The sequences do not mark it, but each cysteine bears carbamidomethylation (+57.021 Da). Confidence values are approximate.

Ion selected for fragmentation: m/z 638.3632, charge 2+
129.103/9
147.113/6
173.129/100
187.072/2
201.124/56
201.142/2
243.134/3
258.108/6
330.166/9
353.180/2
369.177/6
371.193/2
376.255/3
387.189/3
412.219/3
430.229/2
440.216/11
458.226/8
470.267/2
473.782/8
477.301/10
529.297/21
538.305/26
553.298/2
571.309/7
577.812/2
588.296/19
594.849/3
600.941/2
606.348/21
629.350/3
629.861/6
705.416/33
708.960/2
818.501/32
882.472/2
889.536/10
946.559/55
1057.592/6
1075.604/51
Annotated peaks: 147.113: y1 +K; 376.255: y3 +TK; 477.301: y4 +T; 606.348: y5 +Q[+0.9840]; 705.416: y6 +V; 818.501: y7 +L; 889.536: y8 +A; 946.559: y9 +G; 473.782: y9(2+); 1075.604: y10 +E; 538.305: y10(2+); 594.849: y11(2+) +L; 201.124: b2 +SL; 330.166: b3 +E; 387.189: b4 +G; 458.226: b5 +A; 571.309: b6 +L; 129.103: y1-H2O; 1057.592: y10-H2O; 529.297: y10-H2O(2+); 369.177: b4-H2O; 440.216: b5-H2O; 553.298: b6-H2O; 173.129: a2; 430.229: a5; 187.072: int EG; 243.134: int LE; 258.108: int EGA; 371.193: int LEGA
Best candidate: SLEGALVQ[+0.9840]TTKK (99%)
Molecular formula: C55H98N14O20
Calculated mass: 1274.7082 Da
Mass error: +2.9 ppm
Matched intensity: 92%
Source protein: Baculoviral IAP repeat-containing protein 8 (BIRC8, Q96P09)
Position in protein: 86-97
Protein's organism: Homo sapiens
Precursor neutral mass: 1274.712 Da

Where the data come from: Sample organism: Homo sapiens. The peptides come from proteins digested with trypsin. The fragmentation method was HCD.